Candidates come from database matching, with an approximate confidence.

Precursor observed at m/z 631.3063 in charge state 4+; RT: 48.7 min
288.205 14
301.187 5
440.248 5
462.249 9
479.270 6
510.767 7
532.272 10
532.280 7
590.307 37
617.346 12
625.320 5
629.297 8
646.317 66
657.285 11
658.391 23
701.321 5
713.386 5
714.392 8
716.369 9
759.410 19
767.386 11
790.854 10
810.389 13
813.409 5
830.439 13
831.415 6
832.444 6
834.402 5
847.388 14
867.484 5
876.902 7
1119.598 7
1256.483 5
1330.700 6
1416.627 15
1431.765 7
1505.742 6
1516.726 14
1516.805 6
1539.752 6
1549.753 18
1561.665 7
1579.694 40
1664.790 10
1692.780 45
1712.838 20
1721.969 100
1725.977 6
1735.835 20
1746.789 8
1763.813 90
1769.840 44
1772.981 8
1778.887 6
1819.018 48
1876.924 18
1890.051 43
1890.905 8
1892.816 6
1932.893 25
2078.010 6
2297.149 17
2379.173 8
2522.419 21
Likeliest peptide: RGFTQYGYDGRDYLALNEDLR 80%; alternatively RGFTQYGYDGRDYIALNEDLR 20%
Precursor neutral mass: 2521.196 Da
Assignments (first sequence):
y2	288.21
b4	462.25
y4	532.27
b5	590.31
y5-NH3	629.30
y5	646.32
y6	759.41
b7	810.39
y7-NH3	813.41
y7	830.44
y15-NH3²⁺	876.90
b12	1416.63
y13	1549.75
b13-H2O	1561.67
b13	1579.69
a14	1664.79
b14	1692.78
y14	1712.84
b15-NH3	1746.79
b15	1763.81
y15	1769.84
b16	1876.92
y16	1932.89

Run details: Derived from Bos taurus. Conditions of this sample: material: feces; setting: rewilded free-ranging herd, forest and coastal foraging; extract: microbial cell protein, in-gel tryptic digest. Digestion enzyme: trypsin. Spectra were acquired on timsTOF Pro.